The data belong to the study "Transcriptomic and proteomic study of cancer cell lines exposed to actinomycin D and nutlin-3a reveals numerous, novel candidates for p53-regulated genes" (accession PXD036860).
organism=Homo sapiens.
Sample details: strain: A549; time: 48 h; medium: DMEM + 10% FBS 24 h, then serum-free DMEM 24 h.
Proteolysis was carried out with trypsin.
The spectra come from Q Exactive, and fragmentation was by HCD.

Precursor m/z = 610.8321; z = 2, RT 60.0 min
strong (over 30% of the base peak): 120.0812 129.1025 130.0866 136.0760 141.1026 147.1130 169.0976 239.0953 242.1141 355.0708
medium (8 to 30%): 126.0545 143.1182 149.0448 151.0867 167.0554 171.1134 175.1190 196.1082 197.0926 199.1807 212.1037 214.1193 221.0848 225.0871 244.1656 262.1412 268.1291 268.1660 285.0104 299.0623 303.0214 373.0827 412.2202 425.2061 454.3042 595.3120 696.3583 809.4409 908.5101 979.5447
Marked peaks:
m/z 147.1130: y1+ +K
m/z 262.1412: y2+ +D
m/z 425.2061: y3+ +Y
m/z 595.3120: y5+ +GL
m/z 696.3583: y6+ +T
m/z 809.4409: y7+ +I
m/z 908.5101: y8+ +V
m/z 979.5447: y9+ +A
m/z 242.1141: b2+ +[Carbamidomethyl]-SP
m/z 412.2202: b4+ +AV
m/z 129.1025: y1-H2O+
m/z 130.0866: y1-NH3+
m/z 214.1193: a2+
m/z 268.1660: internal PAV
m/z 136.0760: immonium Y
Candidate peptides:
#1 [Carbamidomethyl]-SPAVITGLYDK (low, 55%)